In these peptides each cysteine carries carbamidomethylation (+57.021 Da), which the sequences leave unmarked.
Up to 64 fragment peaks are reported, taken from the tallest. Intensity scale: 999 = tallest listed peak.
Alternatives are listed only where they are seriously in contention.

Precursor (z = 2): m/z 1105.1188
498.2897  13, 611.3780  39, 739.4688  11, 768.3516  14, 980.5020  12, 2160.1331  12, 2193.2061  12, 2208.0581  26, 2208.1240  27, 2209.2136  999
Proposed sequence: LAEIALKYDIVVISDEVYR
Probability correct: 90%
Could also be: none in contention
Formula: C102H165N23O31 | Calculated monoisotopic mass: 2208.2042 Da | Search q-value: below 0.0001 | Neutral mass: 2208.223 Da | Order not fixed by the main ion series: L1-A5, Y8-V11, V12-I13, S14-R19
Marked peaks: 768.3516 y6, 980.5020 y8, 498.2897 b5, 611.3780 b6, 739.4688 b7, 2209.2136 parent

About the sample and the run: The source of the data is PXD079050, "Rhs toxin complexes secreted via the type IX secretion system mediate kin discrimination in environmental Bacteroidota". The specimen is from Chryseobacterium nematophagum. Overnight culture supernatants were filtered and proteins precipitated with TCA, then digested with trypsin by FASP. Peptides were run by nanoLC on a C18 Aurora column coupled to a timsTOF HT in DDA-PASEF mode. Proteolysis was carried out with trypsin. Acquisition instrument: timsTOF HT.